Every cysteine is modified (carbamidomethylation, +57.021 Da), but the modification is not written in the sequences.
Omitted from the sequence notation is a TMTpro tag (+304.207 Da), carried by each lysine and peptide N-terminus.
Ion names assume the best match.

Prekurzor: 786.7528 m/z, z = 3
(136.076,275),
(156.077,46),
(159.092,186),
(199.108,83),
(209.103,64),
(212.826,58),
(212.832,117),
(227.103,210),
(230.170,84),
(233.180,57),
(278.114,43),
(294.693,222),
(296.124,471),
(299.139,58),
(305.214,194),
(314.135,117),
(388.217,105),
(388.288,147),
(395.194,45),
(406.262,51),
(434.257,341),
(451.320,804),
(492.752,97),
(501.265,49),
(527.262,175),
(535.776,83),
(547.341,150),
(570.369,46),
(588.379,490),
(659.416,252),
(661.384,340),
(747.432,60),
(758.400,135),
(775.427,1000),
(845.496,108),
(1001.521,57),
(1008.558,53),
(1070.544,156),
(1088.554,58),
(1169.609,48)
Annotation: b4+ 775.427 | y1+ 451.320 | y2+ 588.379 | int PES-H2O 296.124 | b1+ 434.257 | b3+ 661.384 | imm. Y 136.076 | y3+ 659.416 | y2++ 294.693 | int PE 227.103 | intact tag 305.214 | imm. W 159.092 | b7-H2O+ 1070.544 | b2+ 547.341 | b4-NH3+ 758.400 | int PES 314.135 | y4+ 845.496 | int PE-CO 199.108 | int AH 209.103 | a4+ 747.432 | b7+ 1088.554 | b6+ 1001.521 | y5+ 1008.558 | a1+ 406.262 | b8-H2O+ 1169.609 | y2-H2O+ 570.369
Candidate: EINNPESVYYWAHK
Est. probability: 99%
Modifications: only the fixed ones
Calculated mass: 2357.2301 Da
Error: +2.7 ppm
Matched intensity: 84%
Bonds covered: 11 of 13
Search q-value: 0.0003
Taxon: Rattus norvegicus
Order not shown by the fragments: P5-E6, V8-Y9

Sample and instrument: The sample was taken from Rattus norvegicus. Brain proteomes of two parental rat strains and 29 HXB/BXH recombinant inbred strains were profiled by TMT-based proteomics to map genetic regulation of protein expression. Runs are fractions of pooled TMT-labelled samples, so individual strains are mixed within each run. Sample conditions: material: whole brain. Proteolysis: trypsin. Measured on Orbitrap Fusion (HCD).